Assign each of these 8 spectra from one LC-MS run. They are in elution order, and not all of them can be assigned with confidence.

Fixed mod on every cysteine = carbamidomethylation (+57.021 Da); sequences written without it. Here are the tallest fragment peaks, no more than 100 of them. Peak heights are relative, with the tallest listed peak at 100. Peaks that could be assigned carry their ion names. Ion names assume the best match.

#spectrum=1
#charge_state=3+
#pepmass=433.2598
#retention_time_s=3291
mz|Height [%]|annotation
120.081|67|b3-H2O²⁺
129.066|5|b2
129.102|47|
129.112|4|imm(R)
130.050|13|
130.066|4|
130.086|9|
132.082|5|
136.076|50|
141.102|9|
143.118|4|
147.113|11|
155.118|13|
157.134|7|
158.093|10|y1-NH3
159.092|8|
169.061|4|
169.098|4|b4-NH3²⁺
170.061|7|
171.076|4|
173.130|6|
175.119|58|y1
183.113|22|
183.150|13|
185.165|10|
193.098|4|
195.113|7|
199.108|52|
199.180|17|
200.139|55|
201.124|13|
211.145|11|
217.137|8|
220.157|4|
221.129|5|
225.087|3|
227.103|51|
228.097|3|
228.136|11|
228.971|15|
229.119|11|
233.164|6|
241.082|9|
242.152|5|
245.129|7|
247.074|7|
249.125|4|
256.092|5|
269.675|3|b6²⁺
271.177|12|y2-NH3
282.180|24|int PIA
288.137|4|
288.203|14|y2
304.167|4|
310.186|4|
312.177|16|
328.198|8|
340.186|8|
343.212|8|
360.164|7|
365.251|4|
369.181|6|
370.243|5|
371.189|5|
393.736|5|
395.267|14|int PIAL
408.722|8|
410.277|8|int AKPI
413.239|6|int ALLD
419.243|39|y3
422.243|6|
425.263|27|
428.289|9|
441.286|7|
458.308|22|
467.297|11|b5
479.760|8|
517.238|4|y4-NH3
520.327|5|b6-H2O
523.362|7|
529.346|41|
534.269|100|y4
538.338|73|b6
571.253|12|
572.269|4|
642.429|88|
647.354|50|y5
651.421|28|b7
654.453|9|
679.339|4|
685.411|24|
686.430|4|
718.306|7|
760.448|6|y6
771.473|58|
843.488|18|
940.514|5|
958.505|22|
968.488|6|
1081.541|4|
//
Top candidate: GAKPIALLDMIR
How sure: very high
Backbone bonds with an ion: 8 of 11

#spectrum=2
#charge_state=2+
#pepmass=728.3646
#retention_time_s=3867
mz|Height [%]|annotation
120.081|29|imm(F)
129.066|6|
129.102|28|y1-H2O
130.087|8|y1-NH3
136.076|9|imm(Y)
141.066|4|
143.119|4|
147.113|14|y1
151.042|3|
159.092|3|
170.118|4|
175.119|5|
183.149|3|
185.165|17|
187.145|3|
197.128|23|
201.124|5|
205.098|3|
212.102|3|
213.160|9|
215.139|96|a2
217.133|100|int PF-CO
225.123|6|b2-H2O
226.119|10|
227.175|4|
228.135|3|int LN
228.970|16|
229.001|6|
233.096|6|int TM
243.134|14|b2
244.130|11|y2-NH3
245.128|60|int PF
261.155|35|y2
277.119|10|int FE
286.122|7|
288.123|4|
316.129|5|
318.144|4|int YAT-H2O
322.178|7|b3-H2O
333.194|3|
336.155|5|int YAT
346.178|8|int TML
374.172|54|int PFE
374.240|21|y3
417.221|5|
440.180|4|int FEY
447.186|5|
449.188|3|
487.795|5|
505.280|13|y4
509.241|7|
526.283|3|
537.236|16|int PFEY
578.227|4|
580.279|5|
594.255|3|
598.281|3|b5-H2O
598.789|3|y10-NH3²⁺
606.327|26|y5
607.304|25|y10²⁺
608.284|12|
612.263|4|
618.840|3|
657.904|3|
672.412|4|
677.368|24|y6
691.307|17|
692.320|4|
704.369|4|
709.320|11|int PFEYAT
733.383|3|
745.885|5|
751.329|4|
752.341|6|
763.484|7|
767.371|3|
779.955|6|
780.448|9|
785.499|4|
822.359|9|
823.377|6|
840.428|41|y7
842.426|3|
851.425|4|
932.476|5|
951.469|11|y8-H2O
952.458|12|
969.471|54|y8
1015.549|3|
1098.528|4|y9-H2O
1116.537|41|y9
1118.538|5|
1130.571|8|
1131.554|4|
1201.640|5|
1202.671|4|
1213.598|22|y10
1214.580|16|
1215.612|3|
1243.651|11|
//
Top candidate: ELPFEYATMLNK
How sure: very high
Backbone bonds with an ion: 10 of 11

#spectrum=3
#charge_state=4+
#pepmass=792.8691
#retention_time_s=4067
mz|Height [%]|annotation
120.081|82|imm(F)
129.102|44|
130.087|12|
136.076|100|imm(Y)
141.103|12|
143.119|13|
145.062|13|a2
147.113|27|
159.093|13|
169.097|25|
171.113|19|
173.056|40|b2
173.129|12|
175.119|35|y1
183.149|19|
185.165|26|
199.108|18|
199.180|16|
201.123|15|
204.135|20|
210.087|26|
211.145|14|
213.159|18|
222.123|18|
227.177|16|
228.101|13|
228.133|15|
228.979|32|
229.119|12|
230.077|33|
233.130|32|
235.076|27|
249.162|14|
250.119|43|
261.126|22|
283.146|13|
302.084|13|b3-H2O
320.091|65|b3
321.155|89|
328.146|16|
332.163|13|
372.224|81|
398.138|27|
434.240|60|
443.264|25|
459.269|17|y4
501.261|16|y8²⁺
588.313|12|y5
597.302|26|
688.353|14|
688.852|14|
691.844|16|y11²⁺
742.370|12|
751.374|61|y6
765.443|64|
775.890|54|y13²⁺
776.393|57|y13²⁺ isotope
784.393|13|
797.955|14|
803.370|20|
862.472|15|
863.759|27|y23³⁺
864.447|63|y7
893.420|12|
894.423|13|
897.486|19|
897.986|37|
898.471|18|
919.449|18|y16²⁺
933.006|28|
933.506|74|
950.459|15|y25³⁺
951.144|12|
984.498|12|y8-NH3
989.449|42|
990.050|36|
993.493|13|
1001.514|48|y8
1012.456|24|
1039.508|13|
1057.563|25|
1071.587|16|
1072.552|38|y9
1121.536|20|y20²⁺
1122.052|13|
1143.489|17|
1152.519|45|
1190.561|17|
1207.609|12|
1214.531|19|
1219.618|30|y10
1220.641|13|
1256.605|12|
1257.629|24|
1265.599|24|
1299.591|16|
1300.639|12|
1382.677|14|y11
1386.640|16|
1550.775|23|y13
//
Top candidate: DGM[+15.9949]PYPLHGEAFTGEPAYFAHIYEAVNR
How sure: very high
Backbone bonds with an ion: 15 of 27

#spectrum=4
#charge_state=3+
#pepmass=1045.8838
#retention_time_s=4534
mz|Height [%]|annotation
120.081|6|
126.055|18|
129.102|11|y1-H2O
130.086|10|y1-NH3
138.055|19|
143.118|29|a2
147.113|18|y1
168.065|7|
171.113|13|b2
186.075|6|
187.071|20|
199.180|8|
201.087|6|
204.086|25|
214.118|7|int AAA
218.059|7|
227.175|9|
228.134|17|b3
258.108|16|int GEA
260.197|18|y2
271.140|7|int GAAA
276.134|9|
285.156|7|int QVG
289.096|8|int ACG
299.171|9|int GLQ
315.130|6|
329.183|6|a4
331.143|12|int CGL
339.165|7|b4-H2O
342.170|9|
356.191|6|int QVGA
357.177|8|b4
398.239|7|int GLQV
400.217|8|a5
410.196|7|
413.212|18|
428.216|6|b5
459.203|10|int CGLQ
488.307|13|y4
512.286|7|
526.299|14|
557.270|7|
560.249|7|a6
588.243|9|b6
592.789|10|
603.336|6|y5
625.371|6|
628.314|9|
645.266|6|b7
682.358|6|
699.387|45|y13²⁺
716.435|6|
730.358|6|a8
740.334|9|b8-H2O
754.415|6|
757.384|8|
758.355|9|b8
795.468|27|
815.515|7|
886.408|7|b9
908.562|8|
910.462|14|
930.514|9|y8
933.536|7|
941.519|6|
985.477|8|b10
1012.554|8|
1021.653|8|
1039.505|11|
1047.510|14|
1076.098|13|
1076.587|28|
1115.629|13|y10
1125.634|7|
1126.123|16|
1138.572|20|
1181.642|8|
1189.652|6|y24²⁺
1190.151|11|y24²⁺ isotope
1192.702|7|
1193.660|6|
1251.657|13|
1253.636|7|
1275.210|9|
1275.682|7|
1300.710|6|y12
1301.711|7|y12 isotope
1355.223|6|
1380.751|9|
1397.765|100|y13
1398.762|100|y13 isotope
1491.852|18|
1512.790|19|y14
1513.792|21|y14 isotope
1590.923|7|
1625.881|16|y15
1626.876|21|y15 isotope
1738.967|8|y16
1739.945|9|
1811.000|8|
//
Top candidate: GIGEACGLQVGAAAAAILDPGQGKDVLDEVIK
How sure: very high
Backbone bonds with an ion: 20 of 31

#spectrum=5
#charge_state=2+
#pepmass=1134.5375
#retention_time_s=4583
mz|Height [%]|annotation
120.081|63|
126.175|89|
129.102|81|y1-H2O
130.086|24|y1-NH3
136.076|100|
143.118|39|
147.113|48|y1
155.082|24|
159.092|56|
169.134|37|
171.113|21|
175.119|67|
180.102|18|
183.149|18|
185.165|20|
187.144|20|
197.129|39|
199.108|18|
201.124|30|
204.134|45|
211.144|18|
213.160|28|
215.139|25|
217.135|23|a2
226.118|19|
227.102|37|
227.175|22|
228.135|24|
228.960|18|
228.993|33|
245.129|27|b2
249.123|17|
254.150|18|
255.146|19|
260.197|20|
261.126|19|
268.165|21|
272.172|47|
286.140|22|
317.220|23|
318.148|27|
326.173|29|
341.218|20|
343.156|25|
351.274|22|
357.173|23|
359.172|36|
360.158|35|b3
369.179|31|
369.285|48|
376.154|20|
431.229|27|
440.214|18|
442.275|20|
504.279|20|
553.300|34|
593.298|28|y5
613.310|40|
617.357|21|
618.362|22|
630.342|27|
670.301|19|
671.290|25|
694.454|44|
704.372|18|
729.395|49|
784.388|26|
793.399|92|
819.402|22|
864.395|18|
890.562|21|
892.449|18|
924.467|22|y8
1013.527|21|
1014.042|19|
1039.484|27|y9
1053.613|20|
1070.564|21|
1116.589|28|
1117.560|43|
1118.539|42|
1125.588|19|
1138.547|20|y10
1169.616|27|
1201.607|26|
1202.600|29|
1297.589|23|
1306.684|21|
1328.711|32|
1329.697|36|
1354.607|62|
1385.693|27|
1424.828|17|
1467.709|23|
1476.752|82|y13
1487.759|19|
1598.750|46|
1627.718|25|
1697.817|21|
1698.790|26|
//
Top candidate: LMDVM[+15.9949]ADPQLVDTMVSVMEK
How sure: moderate
Alternative assignments: LM[+15.9949]DVMADPQLVDTMVSVMEK (very low)

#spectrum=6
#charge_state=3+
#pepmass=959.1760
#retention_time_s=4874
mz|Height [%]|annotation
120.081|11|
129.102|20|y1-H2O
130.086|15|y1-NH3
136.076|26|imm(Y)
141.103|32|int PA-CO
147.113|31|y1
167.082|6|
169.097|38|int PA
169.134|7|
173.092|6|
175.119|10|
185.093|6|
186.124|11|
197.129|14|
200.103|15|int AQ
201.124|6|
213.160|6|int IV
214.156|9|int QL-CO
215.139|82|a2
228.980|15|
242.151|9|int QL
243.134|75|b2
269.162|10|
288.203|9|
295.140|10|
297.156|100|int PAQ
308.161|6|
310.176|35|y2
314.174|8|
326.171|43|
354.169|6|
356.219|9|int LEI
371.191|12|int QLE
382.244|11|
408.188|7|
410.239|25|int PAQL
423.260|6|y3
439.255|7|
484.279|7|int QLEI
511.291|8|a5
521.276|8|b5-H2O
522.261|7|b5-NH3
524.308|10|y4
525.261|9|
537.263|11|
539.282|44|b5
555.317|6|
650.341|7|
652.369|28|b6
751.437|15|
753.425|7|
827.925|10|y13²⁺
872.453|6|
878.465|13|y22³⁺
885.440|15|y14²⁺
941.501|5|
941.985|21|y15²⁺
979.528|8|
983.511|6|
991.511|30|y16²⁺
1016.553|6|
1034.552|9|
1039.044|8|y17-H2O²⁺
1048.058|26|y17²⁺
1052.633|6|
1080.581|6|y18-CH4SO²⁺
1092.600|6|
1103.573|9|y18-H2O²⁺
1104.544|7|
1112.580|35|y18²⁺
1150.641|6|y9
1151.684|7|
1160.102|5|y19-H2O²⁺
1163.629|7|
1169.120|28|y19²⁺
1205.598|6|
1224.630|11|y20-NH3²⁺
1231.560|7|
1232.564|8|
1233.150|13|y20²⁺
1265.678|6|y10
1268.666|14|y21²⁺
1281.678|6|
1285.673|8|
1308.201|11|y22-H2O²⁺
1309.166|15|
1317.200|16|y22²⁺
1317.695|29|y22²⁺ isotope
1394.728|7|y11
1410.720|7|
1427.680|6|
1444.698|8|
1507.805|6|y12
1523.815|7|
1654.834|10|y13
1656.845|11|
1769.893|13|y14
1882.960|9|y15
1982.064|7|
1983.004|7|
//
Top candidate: IEPAQLEIVLDM[+15.9949]LEDELRDITIYK
How sure: very high
Backbone bonds with an ion: 18 of 23

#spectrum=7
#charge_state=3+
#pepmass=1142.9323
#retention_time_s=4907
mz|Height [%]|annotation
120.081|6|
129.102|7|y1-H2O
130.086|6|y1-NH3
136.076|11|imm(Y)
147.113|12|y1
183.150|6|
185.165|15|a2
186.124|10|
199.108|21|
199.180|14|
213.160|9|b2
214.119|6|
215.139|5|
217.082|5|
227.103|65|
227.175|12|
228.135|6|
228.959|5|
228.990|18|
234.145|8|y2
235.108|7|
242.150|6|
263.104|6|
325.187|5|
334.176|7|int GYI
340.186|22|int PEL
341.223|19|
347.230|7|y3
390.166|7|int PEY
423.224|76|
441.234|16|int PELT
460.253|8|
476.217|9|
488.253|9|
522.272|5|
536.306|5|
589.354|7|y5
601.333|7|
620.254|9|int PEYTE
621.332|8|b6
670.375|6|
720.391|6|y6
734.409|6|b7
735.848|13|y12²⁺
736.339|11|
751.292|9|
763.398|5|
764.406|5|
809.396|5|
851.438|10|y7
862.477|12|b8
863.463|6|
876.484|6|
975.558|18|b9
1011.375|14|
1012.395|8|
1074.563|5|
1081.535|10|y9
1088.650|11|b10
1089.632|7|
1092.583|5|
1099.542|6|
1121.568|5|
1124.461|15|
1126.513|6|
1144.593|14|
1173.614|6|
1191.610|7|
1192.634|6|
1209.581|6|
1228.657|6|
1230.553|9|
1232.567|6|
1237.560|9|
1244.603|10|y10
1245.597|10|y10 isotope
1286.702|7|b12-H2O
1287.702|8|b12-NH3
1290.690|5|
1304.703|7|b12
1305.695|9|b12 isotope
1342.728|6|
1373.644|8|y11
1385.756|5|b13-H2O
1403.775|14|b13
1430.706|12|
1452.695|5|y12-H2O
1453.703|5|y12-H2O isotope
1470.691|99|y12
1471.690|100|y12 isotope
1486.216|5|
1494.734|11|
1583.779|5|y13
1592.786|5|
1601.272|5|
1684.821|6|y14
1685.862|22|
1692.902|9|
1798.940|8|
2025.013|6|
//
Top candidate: IVSTGYIQLLSEVPELTIPEYTEMMELLSK
How sure: very high
Backbone bonds with an ion: 20 of 29

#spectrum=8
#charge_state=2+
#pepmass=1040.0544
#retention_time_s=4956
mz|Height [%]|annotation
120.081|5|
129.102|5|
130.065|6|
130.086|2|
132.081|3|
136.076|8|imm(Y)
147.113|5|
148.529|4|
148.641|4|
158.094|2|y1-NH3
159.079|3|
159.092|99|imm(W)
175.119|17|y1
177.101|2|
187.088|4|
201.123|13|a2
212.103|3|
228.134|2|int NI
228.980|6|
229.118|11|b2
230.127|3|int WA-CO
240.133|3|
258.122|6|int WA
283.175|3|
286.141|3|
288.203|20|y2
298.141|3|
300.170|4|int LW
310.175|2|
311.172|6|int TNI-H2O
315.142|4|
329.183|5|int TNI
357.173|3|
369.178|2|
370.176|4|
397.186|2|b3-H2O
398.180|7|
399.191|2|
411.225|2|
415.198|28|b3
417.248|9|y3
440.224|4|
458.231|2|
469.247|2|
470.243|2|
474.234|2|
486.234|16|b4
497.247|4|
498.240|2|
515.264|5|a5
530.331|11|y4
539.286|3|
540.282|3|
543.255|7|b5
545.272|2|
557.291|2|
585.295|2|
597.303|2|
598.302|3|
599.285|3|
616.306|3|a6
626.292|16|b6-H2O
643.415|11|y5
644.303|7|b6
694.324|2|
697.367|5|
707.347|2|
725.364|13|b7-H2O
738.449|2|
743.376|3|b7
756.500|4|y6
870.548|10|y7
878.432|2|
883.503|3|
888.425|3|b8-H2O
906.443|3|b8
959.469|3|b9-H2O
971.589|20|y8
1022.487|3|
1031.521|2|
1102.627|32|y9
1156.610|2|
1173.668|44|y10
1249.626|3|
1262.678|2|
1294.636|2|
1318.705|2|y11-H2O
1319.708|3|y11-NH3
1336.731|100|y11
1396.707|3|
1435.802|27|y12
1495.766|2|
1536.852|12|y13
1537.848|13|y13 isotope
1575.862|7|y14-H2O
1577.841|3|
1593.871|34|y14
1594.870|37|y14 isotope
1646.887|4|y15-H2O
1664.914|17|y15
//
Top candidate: DLWAGTVYAMTNIILEIR
How sure: very high
Backbone bonds with an ion: 16 of 17

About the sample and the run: The sample: organism: Metallosphaera javensis; material: whole cells; treatment: none (host monoculture). Cleavage enzyme: trypsin. Note that the data were acquired on Orbitrap Exploris 480 with HCD fragmentation.